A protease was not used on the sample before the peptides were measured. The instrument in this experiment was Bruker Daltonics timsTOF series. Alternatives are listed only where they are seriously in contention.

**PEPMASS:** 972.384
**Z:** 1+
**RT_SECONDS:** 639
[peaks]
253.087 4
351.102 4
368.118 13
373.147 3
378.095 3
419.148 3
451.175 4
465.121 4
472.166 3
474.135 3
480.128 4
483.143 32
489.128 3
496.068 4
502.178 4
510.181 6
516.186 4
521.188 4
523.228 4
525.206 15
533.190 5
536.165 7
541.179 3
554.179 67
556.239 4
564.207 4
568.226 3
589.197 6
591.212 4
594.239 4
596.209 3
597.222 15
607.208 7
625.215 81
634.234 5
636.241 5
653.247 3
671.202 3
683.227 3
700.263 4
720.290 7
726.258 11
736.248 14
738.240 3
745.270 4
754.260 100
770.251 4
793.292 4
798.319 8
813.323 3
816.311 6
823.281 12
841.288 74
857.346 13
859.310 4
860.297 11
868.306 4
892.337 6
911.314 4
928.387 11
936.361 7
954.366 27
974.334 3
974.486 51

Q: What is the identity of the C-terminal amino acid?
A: L/I, leucine or isoleucine.

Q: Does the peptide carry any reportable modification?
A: No, none to report.

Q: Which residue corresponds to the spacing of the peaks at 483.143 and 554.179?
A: The gap amounts to 71.036; the matching residue is alanine (A) at residue mass 71.037.

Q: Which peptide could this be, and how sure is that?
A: DHDDAAESL
How sure: 99%

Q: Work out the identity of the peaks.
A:
| m/z | ion |
|---|---|
| 754.260 | b7 |
| 625.215 | b6 |
| 841.288 | b8 |
| 554.179 | b5 |
| 483.143 | b4 |
| 954.366 | prec-H2O |
| 597.222 | a6 |
| 736.248 | b7-H2O |
| 857.346 | y8 |
| 368.118 | b3 |
| 823.281 | b8-H2O |
| 726.258 | a7 |
| 536.165 | b5-H2O |
| 720.290 | y7 |
| 607.208 | b6-H2O |
| 465.121 | b4-H2O |
| 253.087 | b2 |

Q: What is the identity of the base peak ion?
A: m/z 754.260 is due to b7, that is, the first 7 residues (DHDDAAE), charge 1+.

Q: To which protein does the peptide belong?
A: FGFR1 oncogene partner 2 (FGFR1OP2, Q9NVK5), residues 21 to 29.

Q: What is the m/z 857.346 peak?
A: At m/z 857.346 the ion is y8, which denotes the last 8 residues (HDDAAESL), charge 1+.

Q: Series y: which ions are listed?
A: y7 and y8.